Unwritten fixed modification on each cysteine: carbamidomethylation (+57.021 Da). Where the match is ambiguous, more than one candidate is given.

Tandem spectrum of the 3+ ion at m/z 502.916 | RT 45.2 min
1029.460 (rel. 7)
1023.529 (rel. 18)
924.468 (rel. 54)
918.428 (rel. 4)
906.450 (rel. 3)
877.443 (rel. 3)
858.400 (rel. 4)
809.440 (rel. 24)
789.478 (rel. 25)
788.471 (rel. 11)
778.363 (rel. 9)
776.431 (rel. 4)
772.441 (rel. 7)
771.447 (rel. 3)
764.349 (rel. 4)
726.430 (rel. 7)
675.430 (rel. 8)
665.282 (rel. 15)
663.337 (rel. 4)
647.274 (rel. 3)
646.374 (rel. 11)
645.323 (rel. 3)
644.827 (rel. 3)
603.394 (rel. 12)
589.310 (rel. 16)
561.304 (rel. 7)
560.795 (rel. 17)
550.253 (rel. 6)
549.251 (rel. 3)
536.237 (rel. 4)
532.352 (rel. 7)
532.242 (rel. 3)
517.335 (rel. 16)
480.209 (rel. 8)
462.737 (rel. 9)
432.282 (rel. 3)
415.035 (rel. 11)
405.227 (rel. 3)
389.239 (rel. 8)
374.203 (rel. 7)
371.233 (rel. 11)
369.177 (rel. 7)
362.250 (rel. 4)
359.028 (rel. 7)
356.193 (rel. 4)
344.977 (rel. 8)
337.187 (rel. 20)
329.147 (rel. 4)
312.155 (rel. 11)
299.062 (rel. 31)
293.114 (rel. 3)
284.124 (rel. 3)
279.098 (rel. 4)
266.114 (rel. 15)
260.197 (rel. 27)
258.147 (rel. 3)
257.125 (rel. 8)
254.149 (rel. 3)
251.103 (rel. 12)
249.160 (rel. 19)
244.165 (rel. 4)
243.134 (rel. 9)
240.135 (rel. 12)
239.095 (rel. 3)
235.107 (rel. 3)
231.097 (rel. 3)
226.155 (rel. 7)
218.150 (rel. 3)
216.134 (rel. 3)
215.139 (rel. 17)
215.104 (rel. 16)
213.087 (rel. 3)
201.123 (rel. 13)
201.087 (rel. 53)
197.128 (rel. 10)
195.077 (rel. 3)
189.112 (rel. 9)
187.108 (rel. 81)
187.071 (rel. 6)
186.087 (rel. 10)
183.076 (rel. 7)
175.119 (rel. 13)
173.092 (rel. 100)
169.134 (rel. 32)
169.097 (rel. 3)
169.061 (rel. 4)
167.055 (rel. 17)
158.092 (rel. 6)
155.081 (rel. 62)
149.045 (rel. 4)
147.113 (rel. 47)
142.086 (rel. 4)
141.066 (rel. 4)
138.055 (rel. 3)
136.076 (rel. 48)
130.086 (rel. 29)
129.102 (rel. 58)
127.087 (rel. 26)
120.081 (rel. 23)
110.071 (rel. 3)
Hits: {"AEEGPVDYEKEIK": "99%"}
Formula: C66H103N15O25 | Calculated mass: 1505.7250 Da | Matched intensity: 45% | Precursor neutral mass: 1505.726 Da | Residues the ladder does not order: A1-E2
Ions assigned:
- y1-H2O, 129.102
- y1-NH3, 130.086
- immonium Y, 136.076
- y1, 147.113
- a2, 173.092
- b2-H2O, 183.076
- b2, 201.087
- GPV internal, 254.149
- y2, 260.197
- EGP-H2O internal, 266.114
- EGP internal, 284.124
- PVD internal, 312.155
- GPVD internal, 369.177
- y3, 389.239
- y6++, 405.227
- y7++, 462.737
- y4, 517.335
- DYEK internal, 536.237
- YEKE internal, 550.253
- y9++, 560.795
- y10++, 589.310
- y11-H2O++, 644.827
- y11-H2O++ isotope, 645.323
- y5, 646.374
- y6, 809.440
- y7-H2O, 906.450
- y7, 924.468
- y8, 1023.529

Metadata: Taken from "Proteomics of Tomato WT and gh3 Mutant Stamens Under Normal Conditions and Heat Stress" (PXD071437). Sample: Solanum lycopersicum. Experimental condition: strain: Micro-Tom; material: stamens from 10 mm floral buds. The protease used was trypsin. Run on Q Exactive.